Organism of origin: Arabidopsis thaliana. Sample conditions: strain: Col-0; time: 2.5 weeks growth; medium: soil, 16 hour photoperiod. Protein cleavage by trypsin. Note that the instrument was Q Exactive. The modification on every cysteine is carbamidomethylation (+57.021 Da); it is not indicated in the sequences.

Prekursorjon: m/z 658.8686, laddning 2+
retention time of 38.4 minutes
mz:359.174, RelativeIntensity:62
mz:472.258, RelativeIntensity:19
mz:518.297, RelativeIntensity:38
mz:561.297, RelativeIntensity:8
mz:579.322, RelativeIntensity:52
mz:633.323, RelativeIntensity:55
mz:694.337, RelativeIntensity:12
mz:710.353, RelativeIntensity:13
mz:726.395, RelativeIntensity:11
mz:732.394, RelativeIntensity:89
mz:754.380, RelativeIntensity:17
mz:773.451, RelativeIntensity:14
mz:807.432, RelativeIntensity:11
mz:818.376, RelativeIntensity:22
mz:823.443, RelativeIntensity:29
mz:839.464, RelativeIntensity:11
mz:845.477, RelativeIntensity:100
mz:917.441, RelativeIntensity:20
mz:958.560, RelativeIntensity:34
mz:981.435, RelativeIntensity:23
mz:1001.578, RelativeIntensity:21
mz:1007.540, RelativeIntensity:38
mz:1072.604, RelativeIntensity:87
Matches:
- MLNLLVDGNSLK (firm)
Molecular formula: C57H101N15O18S
Peak assignments: 518.297 -> y(5) | 633.323 -> y(6) | 732.394 -> y(7) | 845.477 -> y(8) | 958.560 -> y(9) | 1072.604 -> y(10) | 359.174 -> b(3) | 472.258 -> b(4)